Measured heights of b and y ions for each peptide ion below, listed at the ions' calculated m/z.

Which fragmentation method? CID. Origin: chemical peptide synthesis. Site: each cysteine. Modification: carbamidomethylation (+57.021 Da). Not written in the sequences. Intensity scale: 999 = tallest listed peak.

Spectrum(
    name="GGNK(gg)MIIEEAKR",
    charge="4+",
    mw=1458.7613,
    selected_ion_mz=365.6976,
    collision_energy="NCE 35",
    peak_list={
    115.050: (10, "b2"),
    175.119: (10, "y1"),
    187.629: (20, "y3(2+)"),
    229.093: (20, "b3"),
    236.119: (110, "b4(2+)"),
    249.145: (30, "y6(3+)"),
    252.150: (10, "y4(2+)"),
    286.840: (100, "y7(3+)"),
    301.639: (160, "b5(2+)"),
    303.214: (20, "y2"),
    316.672: (40, "y5(2+)"),
    330.520: (60, "y8(3+)"),
    358.181: (130, "b6(2+)"),
    373.214: (569, "y6(2+)"),
    374.251: (220, "y3"),
    411.232: (60, "y9(3+)"),
    414.723: (20, "b7(2+)"),
    429.756: (999, "y7(2+)"),
    449.247: (210, "y10(3+)"),
    468.254: (30, "y11(3+)"),
    471.231: (60, "b4"),
    495.276: (270, "y8(2+)"),
    503.294: (60, "y4"),
    602.271: (90, "b5"),
    632.336: (20, "y5"),
    715.356: (10, "b6")
}
)

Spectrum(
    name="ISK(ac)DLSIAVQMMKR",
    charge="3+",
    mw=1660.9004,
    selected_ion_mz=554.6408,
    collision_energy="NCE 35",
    peak_list={
    201.123: (40, "b2"),
    371.229: (20, "b3"),
    396.715: (20, "y6(2+)"),
    432.233: (20, "y7(2+)"),
    434.254: (20, "y3"),
    486.256: (20, "b4"),
    532.291: (60, "y9(2+)"),
    565.295: (20, "y4"),
    588.833: (80, "y10(2+)"),
    646.347: (350, "y11(2+)"),
    693.353: (30, "y5"),
    731.399: (709, "y12(2+)"),
    774.915: (999, "y13(2+)"),
    792.422: (20, "y6"),
    863.459: (10, "y7")
}
)

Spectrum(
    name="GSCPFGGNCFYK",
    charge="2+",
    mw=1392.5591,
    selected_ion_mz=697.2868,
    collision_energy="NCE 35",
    peak_list={
    305.091: (80, "b3"),
    310.176: (40, "y2"),
    402.144: (20, "b4"),
    457.245: (30, "y3"),
    496.718: (20, "y8(2+)"),
    545.245: (300, "y9(2+)"),
    549.213: (80, "b5"),
    606.234: (40, "b6"),
    617.275: (80, "y4"),
    625.260: (949, "y10(2+)"),
    663.255: (40, "b7"),
    668.776: (50, "y11(2+)"),
    731.318: (50, "y5"),
    777.298: (20, "b8"),
    788.340: (130, "y6"),
    845.361: (310, "y7"),
    937.329: (20, "b9"),
    992.429: (80, "y8"),
    1084.397: (40, "b10"),
    1089.482: (999, "y9"),
    1247.461: (80, "b11")
}
)

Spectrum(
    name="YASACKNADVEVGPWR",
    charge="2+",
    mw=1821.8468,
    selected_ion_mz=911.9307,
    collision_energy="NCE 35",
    peak_list={
    322.140: (30, "b3"),
    393.177: (20, "b4"),
    458.251: (110, "y3"),
    515.273: (500, "y4"),
    553.208: (60, "b5"),
    614.341: (450, "y5"),
    635.831: (60, "y11(2+)"),
    681.302: (110, "b6"),
    683.309: (10, "b13(2+)"),
    715.846: (210, "y12(2+)"),
    743.383: (420, "y6"),
    751.364: (200, "y13(2+)"),
    795.345: (749, "b7"),
    824.875: (20, "b15(2+)"),
    830.399: (150, "y15(2+)"),
    842.452: (999, "y7"),
    866.383: (220, "b8"),
    957.479: (410, "y8"),
    981.409: (539, "b9"),
    1028.516: (460, "y9"),
    1080.478: (140, "b10"),
    1142.559: (929, "y10"),
    1209.521: (170, "b11"),
    1270.654: (360, "y11"),
    1308.589: (210, "b12"),
    1365.610: (60, "b13"),
    1430.685: (170, "y12"),
    1501.722: (20, "y13"),
    1588.754: (20, "y14"),
    1648.742: (40, "b15")
}
)

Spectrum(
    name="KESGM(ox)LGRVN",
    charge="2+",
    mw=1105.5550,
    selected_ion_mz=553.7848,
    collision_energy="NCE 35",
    peak_list={
    232.129: (39, "y2"),
    258.145: (78, "b2"),
    275.121: (20, "b5(2+)"),
    345.177: (59, "b3"),
    388.230: (196, "y3"),
    438.224: (548, "b8(2+)"),
    445.252: (372, "y4"),
    487.758: (999, "b9(2+)"),
    489.737: (118, "y9(2+)"),
    558.336: (78, "y5"),
    662.318: (20, "b6"),
    705.371: (78, "y6"),
    719.339: (78, "b7"),
    762.393: (98, "y7"),
    849.425: (666, "y8"),
    875.440: (20, "b8"),
    974.509: (20, "b9"),
    978.467: (588, "y9")
}
)

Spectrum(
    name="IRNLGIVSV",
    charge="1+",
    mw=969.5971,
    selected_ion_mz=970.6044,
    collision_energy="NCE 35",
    peak_list={
    270.192: (20, "b2"),
    304.187: (20, "y3"),
    384.235: (230, "b3"),
    417.271: (20, "y4"),
    474.292: (30, "y5"),
    497.319: (260, "b4"),
    554.341: (230, "b5"),
    587.376: (50, "y6"),
    667.425: (360, "b6"),
    701.419: (50, "y7"),
    766.493: (909, "b7"),
    853.525: (999, "b8"),
    857.520: (130, "y8")
}
)

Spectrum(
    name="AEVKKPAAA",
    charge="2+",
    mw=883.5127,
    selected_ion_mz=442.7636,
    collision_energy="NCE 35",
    peak_list={
    161.092: (30, "y2"),
    201.087: (260, "b2"),
    293.190: (30, "y6(2+)"),
    329.182: (120, "y4"),
    342.724: (999, "y7(2+)"),
    362.721: (130, "b7(2+)"),
    398.240: (709, "b8(2+)"),
    407.245: (370, "y8(2+)"),
    428.250: (949, "b4"),
    457.277: (150, "y5"),
    556.345: (40, "b5"),
    585.372: (290, "y6"),
    684.440: (250, "y7"),
    724.435: (20, "b7"),
    795.472: (10, "b8"),
    813.483: (10, "y8")
}
)

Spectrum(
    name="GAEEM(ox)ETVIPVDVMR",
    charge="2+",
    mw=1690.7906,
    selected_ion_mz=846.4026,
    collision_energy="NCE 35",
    peak_list={
    405.228: (20, "y3"),
    520.255: (40, "y4"),
    534.186: (10, "b5"),
    663.229: (30, "b6"),
    716.376: (999, "y6"),
    717.852: (280, "y12(2+)"),
    764.277: (30, "b7"),
    782.373: (10, "y13(2+)"),
    829.460: (280, "y7"),
    863.345: (130, "b8"),
    928.528: (60, "y8"),
    976.429: (490, "b9"),
    1029.576: (60, "y9"),
    1158.619: (30, "y10"),
    1172.550: (30, "b11"),
    1305.654: (10, "y11"),
    1386.646: (10, "b13"),
    1517.686: (10, "b14")
}
)